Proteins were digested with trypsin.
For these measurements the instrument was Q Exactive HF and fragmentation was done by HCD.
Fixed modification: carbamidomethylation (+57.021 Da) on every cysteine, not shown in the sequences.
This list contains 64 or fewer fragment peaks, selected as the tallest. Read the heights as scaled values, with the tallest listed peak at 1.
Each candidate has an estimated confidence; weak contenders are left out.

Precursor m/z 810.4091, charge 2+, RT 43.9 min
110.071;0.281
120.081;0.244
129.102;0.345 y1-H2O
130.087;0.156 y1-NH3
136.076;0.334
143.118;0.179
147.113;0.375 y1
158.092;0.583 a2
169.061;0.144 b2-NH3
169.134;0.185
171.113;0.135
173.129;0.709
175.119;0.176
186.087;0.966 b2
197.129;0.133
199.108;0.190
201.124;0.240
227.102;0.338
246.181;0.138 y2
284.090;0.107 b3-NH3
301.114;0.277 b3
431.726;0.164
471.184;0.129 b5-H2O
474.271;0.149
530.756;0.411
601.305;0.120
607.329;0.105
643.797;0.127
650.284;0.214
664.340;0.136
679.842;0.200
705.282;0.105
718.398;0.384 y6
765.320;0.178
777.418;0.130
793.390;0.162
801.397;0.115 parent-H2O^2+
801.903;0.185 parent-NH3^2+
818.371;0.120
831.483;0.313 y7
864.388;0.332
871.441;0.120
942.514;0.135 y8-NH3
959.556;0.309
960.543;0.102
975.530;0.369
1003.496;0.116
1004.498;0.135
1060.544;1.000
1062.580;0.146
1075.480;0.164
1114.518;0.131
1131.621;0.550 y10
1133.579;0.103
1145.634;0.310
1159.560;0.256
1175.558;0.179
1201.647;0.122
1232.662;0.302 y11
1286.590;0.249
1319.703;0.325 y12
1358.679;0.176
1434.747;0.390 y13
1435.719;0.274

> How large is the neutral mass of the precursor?
With 1.00728 as the proton mass, (m/z − 1.00728) × 2 = 1618.804 Da.

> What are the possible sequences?
* NADSTATQLTEELVK (prob. 0.99)

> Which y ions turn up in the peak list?
y1, y2, y6, y7, y10, y11, y12 and y13.

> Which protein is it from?
Putative regulation of nuclear pre-mRNA domain-containing protein 1B (SMAX5B_002621, A0A2U9C168), residues 232 to 246; it is shared, with other genes numbering 2.

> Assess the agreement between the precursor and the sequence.
Error in ppm: -0.8 (calculated m/z 810.4098).